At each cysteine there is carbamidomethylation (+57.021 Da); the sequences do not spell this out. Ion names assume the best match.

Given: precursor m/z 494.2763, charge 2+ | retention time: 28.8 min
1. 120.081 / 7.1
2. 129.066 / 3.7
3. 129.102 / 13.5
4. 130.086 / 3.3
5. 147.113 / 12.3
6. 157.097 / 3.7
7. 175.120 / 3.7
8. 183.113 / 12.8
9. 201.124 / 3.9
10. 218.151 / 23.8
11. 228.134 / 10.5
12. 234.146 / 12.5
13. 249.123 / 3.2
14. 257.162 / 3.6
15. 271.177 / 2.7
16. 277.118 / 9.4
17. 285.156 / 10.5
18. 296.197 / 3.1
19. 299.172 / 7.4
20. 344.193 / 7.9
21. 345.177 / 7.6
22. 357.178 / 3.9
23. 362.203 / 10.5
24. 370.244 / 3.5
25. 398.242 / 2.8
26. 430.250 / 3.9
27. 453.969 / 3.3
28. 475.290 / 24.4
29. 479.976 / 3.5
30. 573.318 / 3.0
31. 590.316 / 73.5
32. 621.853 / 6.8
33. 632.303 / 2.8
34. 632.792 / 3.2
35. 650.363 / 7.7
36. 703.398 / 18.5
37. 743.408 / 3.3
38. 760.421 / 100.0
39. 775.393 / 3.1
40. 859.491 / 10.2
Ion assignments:
147.11	y1
234.15	y2
362.20	y3
475.29	y4
590.32	y5
703.40	y6
760.42	y7
859.49	y8
430.25	y8(2+)
129.07	b2
228.13	b3
285.16	b4
398.24	b5
129.10	y1-H2O
130.09	y1-NH3
344.19	y3-H2O
345.18	y3-NH3
743.41	y7-NH3
257.16	a4
370.24	a5
157.10	int. VG
357.18	int. N(deam)LQ
Putative peptide: GAVGLN(deam)LQSK
ID confidence: confident
Alternative assignments: -
Mods: deamidation on N6
Elemental formula: C42H74N12O15
Error: -1.6 ppm
Bond coverage: 8 of 9
Source protein: Fc receptor-like protein 1 (FCRL1, Q96LA6)
Species: Homo sapiens
Precursor neutral mass: 986.538 Da
Residues whose order the peaks leave open: G1-A2

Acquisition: The biological material was derived from Homo sapiens. Peptides were generated by digestion with trypsin. Fragmentation type: HCD.